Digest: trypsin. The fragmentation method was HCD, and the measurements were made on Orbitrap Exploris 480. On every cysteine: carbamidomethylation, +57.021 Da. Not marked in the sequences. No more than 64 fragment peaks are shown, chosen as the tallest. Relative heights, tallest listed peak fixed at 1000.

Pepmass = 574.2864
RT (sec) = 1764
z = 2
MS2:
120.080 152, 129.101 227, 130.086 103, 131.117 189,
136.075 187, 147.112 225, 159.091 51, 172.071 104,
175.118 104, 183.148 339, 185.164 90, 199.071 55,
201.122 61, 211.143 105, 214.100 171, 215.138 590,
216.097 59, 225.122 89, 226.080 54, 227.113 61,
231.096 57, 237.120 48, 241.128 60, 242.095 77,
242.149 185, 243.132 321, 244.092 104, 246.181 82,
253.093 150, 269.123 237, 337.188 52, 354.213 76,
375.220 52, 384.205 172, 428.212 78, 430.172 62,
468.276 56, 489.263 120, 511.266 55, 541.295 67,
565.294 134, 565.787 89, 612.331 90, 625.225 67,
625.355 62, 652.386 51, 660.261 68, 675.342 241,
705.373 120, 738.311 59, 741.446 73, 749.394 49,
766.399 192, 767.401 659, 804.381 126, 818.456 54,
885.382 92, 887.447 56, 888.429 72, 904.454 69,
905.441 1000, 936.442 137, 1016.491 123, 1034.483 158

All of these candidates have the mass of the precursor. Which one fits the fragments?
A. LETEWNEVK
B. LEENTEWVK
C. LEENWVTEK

A fits best. Matched b and y ions: 9 for A, 5 for B and 4 for C.

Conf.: 99%
Assignments:
129.101	y1-18
130.086	y1-17
147.112	y1
159.091	immonium W
215.138	a2
225.122	b2-18
243.132	b2
246.181	y2
375.220	y3
430.172	int. EWN
489.263	y4
675.342	y5
804.381	y6
905.441	y7
1034.483	y8